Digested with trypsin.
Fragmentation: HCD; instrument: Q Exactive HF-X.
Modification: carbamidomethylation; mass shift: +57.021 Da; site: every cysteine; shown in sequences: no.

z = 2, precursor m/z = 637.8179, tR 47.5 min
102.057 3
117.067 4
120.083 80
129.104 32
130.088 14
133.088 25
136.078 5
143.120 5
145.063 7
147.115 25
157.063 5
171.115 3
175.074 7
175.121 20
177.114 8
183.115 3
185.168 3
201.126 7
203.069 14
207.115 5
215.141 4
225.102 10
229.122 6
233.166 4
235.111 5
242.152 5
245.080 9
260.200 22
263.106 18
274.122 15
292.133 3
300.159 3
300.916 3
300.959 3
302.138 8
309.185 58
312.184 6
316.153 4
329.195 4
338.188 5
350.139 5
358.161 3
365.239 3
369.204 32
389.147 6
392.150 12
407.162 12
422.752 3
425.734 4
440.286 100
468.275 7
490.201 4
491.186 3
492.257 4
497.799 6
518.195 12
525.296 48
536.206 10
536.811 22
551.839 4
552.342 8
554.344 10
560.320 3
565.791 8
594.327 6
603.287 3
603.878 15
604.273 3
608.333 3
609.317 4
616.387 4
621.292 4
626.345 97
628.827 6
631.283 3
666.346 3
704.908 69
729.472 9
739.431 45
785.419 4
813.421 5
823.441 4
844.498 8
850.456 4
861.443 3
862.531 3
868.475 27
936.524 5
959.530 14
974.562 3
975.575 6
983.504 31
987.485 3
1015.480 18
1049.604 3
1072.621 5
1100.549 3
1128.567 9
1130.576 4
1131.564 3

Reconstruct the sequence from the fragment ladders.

The neutral mass is 1273.621 Da for the 2+ precursor at m/z 637.8179.

y ladder, starting at 19.018 for water plus a proton, read from the C-terminus:
y1 175.121: +156.103 = R
y2 312.184: +137.063 = H
y3 369.204: +57.020 = G
y4 468.275: +99.071 = V
y5 525.296: +57.021 = G
y6 626.345: +101.049 = T
y7 739.431: +113.086 = L/I
y8 868.475: +129.044 = E
y9 983.504: +115.029 = D
y10 1130.576: +147.072 = F
Gap from the last y ion to MH+: 144.05 = a gap, perhaps G + S

Reading from the N-terminal end, the b series starts at a proton (1.007):
b2 145.063: +144.056 = a gap, perhaps G + S
b3 292.133: +147.070 = F
b4 407.162: +115.029 = D
b5 536.206: +129.044 = E

The steps fix <gap 144.056>FDELTGVGHR, where a mass stands for residues that they leave open. Mass does not tell L from I, so L stands for either.

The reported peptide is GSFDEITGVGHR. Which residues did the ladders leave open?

144.056 = GS (calculated 144.053)
The whole peptide comes to 1273.605 Da, against 1273.621 measured.

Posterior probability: 0.99
Peak labels:
  626.35 y6
  120.08 immonium F
  525.30 y5
  739.43 y7
  369.20 y3
  983.50 y9
  868.48 y8
  175.12 y1
  274.12 b3-H2O
  407.16 b4
  392.15 internal-FDE
  518.20 b5-H2O
  536.21 b5
  565.79 y10++
  145.06 b2
  468.28 y4
  389.15 b4-H2O
  312.18 y2
  350.14 internal-SFD
  1130.58 y10
  492.26 y9++
  609.32 y6-NH3
  117.07 a2
  425.73 y8-H2O++
  631.28 b6-H2O
  292.13 b3
  608.33 y6-H2O
  102.06 immonium E